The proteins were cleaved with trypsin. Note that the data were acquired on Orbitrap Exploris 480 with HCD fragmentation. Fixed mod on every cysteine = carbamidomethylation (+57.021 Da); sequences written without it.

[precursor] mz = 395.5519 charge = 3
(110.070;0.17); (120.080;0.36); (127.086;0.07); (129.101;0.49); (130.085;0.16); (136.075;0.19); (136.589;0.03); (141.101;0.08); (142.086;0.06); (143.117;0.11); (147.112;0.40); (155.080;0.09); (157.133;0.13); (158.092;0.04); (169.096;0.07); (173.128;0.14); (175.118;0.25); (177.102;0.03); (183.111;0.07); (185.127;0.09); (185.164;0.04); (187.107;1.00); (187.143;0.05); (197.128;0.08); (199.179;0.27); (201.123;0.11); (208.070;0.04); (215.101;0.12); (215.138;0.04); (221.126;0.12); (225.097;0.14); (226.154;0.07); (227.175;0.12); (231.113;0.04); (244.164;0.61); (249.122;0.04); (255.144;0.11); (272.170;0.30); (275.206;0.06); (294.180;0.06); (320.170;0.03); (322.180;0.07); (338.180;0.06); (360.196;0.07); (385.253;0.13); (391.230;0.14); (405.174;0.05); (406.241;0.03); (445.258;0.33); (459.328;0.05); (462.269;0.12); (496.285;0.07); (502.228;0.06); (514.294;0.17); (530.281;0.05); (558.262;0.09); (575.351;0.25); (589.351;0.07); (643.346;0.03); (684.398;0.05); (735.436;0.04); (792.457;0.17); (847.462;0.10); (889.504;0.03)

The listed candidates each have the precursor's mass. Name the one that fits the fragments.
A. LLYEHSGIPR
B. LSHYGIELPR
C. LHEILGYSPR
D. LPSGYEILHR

Candidate B: LSHYGIELPR. Compare the matched b and y ions: 5 for A, 10 for B, 3 for C and 1 for D.

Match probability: 0.99
Fragment assignments:
m/z 175.12: y1
m/z 272.17: y2
m/z 136.59: y2^2
m/z 385.25: y3
m/z 514.29: y4
m/z 684.40: y6
m/z 847.46: y7
m/z 201.12: b2
m/z 338.18: b3
m/z 558.26: b5
m/z 158.09: y1-17
m/z 255.14: y2-17
m/z 496.29: y4-18
m/z 183.11: b2-18
m/z 320.17: b3-18
m/z 173.13: a2
m/z 110.07: immonium H
m/z 136.08: immonium Y